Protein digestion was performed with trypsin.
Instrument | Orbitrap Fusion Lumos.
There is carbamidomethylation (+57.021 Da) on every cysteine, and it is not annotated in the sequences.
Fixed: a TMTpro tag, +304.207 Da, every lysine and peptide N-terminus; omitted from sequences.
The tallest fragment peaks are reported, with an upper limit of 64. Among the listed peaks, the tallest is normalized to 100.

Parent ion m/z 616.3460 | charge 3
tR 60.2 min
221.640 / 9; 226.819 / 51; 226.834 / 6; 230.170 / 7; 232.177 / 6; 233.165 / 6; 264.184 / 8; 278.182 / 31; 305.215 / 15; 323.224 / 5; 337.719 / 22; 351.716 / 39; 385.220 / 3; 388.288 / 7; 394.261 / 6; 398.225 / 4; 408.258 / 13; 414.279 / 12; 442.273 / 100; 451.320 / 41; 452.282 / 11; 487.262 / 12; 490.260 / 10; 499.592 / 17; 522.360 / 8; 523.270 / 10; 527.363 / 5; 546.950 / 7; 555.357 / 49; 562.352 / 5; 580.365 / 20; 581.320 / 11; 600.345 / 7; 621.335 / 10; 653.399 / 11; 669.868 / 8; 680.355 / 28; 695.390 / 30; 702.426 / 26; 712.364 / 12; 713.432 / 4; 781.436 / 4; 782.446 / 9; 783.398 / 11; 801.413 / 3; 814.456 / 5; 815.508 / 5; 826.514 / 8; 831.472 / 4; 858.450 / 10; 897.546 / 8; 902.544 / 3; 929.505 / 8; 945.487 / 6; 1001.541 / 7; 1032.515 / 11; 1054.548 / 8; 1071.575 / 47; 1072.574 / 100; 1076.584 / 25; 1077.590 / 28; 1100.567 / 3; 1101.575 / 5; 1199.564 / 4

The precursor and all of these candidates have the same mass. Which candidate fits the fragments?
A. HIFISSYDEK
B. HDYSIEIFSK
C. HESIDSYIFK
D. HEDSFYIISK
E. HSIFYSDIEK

The answer is A.

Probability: 99%
Interpreted peaks: [(221.640, "b1 2+"), (278.182, "b2 2+"), (305.215, "intact tag"), (351.716, "b3 2+"), (408.258, "b4 2+"), (414.279, "a1"), (442.273, "b1"), (451.320, "y1"), (527.363, "a2"), (555.357, "b2"), (562.352, "y2-H2O"), (580.365, "y2"), (695.390, "y3"), (702.426, "b3"), (815.508, "b4"), (858.450, "y4"), (902.544, "b5"), (945.487, "y5"), (1032.515, "y6")]